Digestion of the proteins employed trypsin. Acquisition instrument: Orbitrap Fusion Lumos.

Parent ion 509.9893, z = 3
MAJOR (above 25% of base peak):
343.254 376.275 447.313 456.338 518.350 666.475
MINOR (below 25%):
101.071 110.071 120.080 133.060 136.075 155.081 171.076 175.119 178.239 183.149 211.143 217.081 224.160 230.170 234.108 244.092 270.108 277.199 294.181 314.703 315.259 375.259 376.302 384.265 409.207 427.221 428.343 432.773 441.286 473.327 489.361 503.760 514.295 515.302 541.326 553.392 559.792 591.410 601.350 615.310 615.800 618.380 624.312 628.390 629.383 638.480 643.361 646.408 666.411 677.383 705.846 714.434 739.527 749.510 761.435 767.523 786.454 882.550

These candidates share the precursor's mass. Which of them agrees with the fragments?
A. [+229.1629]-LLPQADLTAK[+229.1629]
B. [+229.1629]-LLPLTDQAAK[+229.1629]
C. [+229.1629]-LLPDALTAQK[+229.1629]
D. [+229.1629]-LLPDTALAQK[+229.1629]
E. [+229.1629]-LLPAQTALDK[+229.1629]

Option B, [+229.1629]-LLPLTDQAAK[+229.1629]. The matched b and y ions number 6 for A, 12 for B, 4 for C, 4 for D and 4 for E.

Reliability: 99%
Peak assignments: 376.275 y1, 447.313 y2, 224.160 y2(2+), 518.350 y3, 646.408 y4, 761.435 y5, 343.254 b1, 456.338 b2, 553.392 b3, 666.475 b4, 767.523 b5, 882.550 b6, 629.383 y4-17, 749.510 b5-18, 315.259 a1, 428.343 a2, 638.480 a4, 739.527 a5, 183.149 internal LP-28, 211.143 internal LP, 217.081 internal TD, 244.092 internal DQ, 427.221 internal PLTD, 101.071 imm Q, 230.170 cleaved tag